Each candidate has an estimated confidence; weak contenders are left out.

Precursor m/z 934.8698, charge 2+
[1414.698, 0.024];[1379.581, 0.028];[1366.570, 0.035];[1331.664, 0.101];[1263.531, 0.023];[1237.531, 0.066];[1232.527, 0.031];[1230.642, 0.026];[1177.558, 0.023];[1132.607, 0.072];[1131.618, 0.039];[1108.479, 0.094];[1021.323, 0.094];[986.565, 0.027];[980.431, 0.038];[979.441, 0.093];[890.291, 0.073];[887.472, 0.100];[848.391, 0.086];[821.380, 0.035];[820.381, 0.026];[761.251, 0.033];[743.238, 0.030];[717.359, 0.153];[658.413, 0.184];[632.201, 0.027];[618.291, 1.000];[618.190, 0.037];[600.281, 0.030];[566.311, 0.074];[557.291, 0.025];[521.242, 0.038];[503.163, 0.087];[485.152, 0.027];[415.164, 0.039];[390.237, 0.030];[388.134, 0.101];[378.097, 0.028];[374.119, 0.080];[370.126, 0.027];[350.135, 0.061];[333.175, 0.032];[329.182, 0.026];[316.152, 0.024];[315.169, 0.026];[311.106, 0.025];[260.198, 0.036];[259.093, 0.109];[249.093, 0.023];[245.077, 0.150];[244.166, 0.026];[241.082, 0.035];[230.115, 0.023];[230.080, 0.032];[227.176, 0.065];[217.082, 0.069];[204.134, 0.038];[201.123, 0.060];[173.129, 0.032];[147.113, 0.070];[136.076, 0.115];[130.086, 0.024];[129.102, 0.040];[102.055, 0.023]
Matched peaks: Imm-E 102.055; y1-18 129.102; y1-17 130.086; y1 147.113; y2 204.134; a2 217.082; int EE-18 241.082; b2 245.077; int EE 259.093; y3-18 315.169; y3-17 316.152; y3 333.175; int EEE-18 370.126; b3 374.119; int EEE 388.134; int PGME 415.164; b4-18 485.152; b4 503.163; y5 521.242; y6-18 600.281; y6 618.291; b5 632.201; y7 717.359; b6-18 743.238; b6 761.251; y8 848.391; b7 890.291; y9 979.441; b8 1021.323; y10 1108.479; y11 1237.531; y12 1366.570
Candidate: DEEEEEEMMVPGMEGK
How sure: 0.99
PTMs: none
Monoisotopic mass: 1867.7162 Da
Precursor mass error: +4.7 ppm
Cleavages seen: 13 of 15
Source protein: Protein phosphatase 1G (PPM1G, O15355)
Organism: Homo sapiens

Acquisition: Taxonomy: Homo sapiens. Fragmentation type: HCD.